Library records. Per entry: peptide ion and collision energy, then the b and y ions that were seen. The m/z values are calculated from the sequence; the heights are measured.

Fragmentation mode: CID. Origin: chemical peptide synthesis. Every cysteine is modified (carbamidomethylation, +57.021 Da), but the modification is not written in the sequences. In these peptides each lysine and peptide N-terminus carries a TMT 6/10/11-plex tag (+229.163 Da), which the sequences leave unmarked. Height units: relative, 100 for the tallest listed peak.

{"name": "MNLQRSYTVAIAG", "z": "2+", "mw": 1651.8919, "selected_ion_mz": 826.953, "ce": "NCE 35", "peakList": [[475.254, 1, "b2"], [531.314, 3, "y6"], [561.800, 3, "b7^2"], [588.338, 2, "b3"], [612.324, 7, "b8^2"], [646.852, 1, "y12^2"], [661.858, 18, "b9^2"], [697.377, 100, "b10^2"], [716.396, 2, "b4"], [753.919, 72, "b11^2"], [789.437, 46, "b12^2"], [1122.593, 1, "b7"], [1223.640, 2, "b8"], [1292.696, 2, "y12"], [1322.709, 3, "b9"], [1393.746, 5, "b10"]]}

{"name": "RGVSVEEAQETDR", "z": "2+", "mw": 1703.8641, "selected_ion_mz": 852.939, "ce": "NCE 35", "peakList": [[290.146, 1, "y2"], [386.271, 10, "b1"], [391.194, 12, "y3"], [429.256, 2, "b6^2"], [443.293, 1, "b2"], [493.777, 3, "b7^2"], [520.236, 3, "y4"], [529.296, 2, "b8^2"], [542.361, 3, "b3"], [593.325, 8, "b9^2"], [629.393, 2, "b4"], [631.797, 1, "y11^2"], [648.295, 2, "y5"], [657.846, 10, "b10^2"], [708.370, 4, "b11^2"], [719.332, 36, "y6"], [728.462, 6, "b5"], [857.504, 15, "b6"], [977.417, 3, "y8"], [986.547, 29, "b7"], [1057.584, 4, "b8"], [1076.485, 3, "y9"], [1163.517, 5, "y10"], [1185.642, 5, "b9"], [1262.586, 3, "y11"], [1314.685, 18, "b10"], [1319.607, 30, "y12"], [1415.733, 2, "b11"], [1530.760, 100, "b12"]]}

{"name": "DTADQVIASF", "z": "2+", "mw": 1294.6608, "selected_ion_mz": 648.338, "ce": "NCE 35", "peakList": [[253.118, 33, "y2"], [324.155, 29, "y3"], [437.239, 24, "y4"], [517.282, 14, "b3"], [536.308, 10, "y5"], [632.309, 10, "b4"], [760.367, 10, "b5"], [859.436, 76, "b6"], [972.520, 100, "b7"], [1043.557, 62, "b8"]]}

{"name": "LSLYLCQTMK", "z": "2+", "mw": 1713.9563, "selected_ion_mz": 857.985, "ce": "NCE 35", "peakList": [[343.254, 32, "b1"], [376.276, 68, "y1"], [430.286, 49, "b2"], [448.730, 3, "y5^2"], [505.272, 6, "y6^2"], [507.316, 30, "y2"], [543.370, 63, "b3"], [586.804, 8, "y7^2"], [608.364, 36, "y3"], [643.346, 7, "y8^2"], [686.862, 4, "y9^2"], [706.434, 93, "b4"], [736.422, 29, "y4"], [819.518, 80, "b5"], [896.453, 100, "y5"], [979.548, 23, "b6"], [1009.537, 84, "y6"], [1107.607, 29, "b7"], [1172.600, 90, "y7"], [1208.655, 30, "b8"], [1285.685, 26, "y8"], [1339.695, 22, "b9"], [1372.717, 78, "y9"]]}